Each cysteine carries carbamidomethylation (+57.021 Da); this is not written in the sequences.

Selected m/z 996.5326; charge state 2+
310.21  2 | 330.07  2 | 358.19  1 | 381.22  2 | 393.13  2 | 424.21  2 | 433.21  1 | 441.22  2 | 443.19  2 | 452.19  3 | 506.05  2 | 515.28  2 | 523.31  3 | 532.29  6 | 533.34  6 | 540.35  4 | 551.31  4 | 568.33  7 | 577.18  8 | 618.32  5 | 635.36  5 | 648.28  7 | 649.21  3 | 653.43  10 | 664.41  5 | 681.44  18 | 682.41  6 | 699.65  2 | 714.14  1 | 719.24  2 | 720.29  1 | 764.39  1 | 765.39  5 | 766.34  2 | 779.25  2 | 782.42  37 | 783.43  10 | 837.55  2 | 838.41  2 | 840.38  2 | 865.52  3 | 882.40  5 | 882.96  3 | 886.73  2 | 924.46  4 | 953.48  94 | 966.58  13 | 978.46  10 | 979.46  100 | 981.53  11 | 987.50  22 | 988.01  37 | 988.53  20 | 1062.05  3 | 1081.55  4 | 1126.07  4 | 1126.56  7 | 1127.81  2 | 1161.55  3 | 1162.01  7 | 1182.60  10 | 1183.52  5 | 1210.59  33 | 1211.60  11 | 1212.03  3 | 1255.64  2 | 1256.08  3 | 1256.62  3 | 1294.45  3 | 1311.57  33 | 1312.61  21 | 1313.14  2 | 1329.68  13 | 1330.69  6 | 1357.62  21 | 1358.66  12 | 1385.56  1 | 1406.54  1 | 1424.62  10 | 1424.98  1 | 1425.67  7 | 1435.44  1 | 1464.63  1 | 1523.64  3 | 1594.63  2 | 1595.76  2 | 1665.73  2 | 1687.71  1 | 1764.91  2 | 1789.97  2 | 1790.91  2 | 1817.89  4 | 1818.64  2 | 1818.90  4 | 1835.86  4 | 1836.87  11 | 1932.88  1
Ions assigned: 310.21 [b(3)-NH3], 381.22 [b(4)-NH3], 452.19 [b(5)-NH3], 540.35 [a(6)], 551.31 [b(6)-NH3], 568.33 [b(6)], 618.32 [y(5)-NH3], 635.36 [y(5)], 653.43 [a(7)], 664.41 [b(7)-NH3], 681.44 [b(7)], 682.41 [b(7)+i], 765.39 [y(6)-NH3], 766.34 [y(6)-NH3+i], 782.42 [y(6)], 783.43 [y(6)+i], 865.52 [b(9)], 882.96 [y(16)²⁺], 966.58 [a(10)], 981.53 [y(8)-NH3], 987.50 [p-H2O²⁺], 1081.55 [b(11)], 1182.60 [a(12)], 1210.59 [b(12)], 1211.60 [b(12)+i], 1294.45 [y(11)-NH3], 1311.57 [y(11)], 1312.61 [y(11)+i], 1329.68 [a(13)], 1357.62 [b(13)], 1358.66 [b(13)+i], 1424.62 [y(12)], 1523.64 [y(13)], 1665.73 [y(15)], 1835.86 [y(17)]
Match: RAVAAVLPSESEFPYSLR
Probability: 0.99
Lower-ranked matches: n/a
Formula: C90H142N24O27
Calculated monoisotopic mass: 1991.0476 Da
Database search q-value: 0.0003

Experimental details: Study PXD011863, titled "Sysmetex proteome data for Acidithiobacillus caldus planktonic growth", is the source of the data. Organism(s): Acidithiobacillus caldus. Sample conditions: material: planktonic cells. The peptides result from digestion with trypsin. The mass spectrometer was LTQ Orbitrap Elite. Fragments were measured at unit resolution, so match them within 0.5 m/z.